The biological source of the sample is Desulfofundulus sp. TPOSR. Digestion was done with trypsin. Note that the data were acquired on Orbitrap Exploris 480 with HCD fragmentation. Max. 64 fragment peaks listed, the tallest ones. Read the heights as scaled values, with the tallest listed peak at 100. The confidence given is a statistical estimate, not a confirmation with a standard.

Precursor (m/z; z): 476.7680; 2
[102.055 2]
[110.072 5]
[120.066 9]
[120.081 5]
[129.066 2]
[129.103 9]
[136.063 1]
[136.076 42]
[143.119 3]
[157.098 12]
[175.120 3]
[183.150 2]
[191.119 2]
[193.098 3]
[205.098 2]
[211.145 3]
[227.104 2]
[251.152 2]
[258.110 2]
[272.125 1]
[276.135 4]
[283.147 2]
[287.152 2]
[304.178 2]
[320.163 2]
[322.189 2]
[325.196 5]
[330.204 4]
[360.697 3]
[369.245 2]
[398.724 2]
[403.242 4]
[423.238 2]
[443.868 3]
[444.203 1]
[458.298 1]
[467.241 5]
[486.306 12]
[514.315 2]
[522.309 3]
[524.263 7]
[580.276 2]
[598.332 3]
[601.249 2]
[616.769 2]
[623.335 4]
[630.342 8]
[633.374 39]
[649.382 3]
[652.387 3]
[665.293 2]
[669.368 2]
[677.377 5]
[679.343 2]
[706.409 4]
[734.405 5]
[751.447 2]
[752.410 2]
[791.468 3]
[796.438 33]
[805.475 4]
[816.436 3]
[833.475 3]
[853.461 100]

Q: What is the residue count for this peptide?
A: The peptide has 8 residues.

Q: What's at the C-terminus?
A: T (threonine).

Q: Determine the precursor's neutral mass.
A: Using (m/z − 1.00728) × 2, the mass is 951.521 Da.

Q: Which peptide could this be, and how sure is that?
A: VGYFRPIT
Chance of being right: 99%
Lower-ranked matches: none

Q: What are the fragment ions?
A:
  102.06 y1-H2O
  120.07 y1
  120.08 F immonium
  129.10 a2
  136.08 Y immonium
  157.10 b2
  183.15 internal-PI-CO
  211.15 internal-PI
  304.18 internal-FR
  320.16 b3
  330.20 y3
  360.70 b6(2+)
  398.72 y6(2+)
  467.24 internal-YFR
  486.31 y4
  514.32 internal-FRPI
  524.26 internal-GYFR
  623.34 b5
  633.37 y5
  796.44 y6
  805.48 a7
  833.48 b7
  853.46 y7

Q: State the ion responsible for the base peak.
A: Ion: y7. m/z: 853.461. Corresponds to the last 7 residues (GYFRPIT), charge 1+.

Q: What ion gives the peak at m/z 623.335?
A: The signal at m/z 623.335 is annotated b5: the first 5 residues (VGYFR), charge 1+.

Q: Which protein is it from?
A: Ferredoxin oxidoreductase (GFC01_08280, A0A6N7IS17, Desulfofundulus thermobenzoicus), residues 287 to 294 (other genes whose proteins hold it: 1).